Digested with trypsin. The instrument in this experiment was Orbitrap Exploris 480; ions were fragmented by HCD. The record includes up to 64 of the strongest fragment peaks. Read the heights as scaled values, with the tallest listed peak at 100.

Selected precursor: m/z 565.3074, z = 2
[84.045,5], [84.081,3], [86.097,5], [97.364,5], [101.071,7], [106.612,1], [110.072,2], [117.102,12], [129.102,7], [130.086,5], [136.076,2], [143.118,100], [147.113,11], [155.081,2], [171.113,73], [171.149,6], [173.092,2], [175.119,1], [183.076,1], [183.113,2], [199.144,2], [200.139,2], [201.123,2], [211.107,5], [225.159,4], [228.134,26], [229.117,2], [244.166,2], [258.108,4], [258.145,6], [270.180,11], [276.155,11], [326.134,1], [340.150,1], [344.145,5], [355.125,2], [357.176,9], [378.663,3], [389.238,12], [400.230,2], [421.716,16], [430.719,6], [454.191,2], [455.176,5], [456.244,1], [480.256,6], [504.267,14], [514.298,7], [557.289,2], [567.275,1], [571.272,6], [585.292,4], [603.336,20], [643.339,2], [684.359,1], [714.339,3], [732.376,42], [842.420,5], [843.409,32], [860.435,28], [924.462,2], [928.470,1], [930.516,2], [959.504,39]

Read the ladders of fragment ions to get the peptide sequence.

A precursor at m/z 565.3074 with charge 2+ means a neutral mass of 1128.600 Da.

y ions read from the C-terminal end; the starting point is water plus a proton (19.018):
y1 147.113: +128.095 = K
y2 276.155: +129.042 = E
y3 389.238: +113.083 = L/I
y4 504.267: +115.029 = D
y5 603.336: +99.069 = V
y6 732.376: +129.040 = E
y7 860.435: +128.059 = Q
y8 959.504: +99.069 = V
Gap between the last y ion and the whole peptide (MH+): 170.10 = a gap consistent with A + V, or G + L/I

We read the b series from the N-terminus, starting from a proton (1.007):
b2 171.113: +170.106 = a gap consistent with A + V, or G + L/I
b3 270.180: +99.067 = V

Sequence with mass gaps: [170.106]VQEVDLEK. Read L as L or I.

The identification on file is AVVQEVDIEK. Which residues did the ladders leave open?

- AV: calculated 170.106, observed 170.106
Its calculated mass is 1128.603 Da, and the precursor gives 1128.600.

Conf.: 99%
Labelled peaks: 147.113 is y1, 276.155 is y2, 389.238 is y3, 504.267 is y4, 603.336 is y5, 732.376 is y6, 860.435 is y7, 430.719 is y7(2+), 959.504 is y8, 480.256 is y8(2+), 171.113 is b2, 270.180 is b3, 129.102 is y1-H2O, 130.086 is y1-NH3, 258.145 is y2-H2O, 842.420 is y7-H2O, 843.409 is y7-NH3, 421.716 is y7-H2O(2+), 143.118 is a2, 171.149 is internal VV-CO, 199.144 is internal VV, 200.139 is internal VQ-CO, 201.123 is internal EV-CO, 211.107 is internal EV-H2O, 228.134 is internal VQ, 229.117 is internal EV, 258.108 is internal QE, 326.134 is internal EVD-H2O, 344.145 is internal EVD, 357.176 is internal VQE, 456.244 is internal VVQE, 84.045 is imm. E-H2O, 84.081 is imm. K-NH3, 86.097 is imm. L/I, 101.071 is imm. Q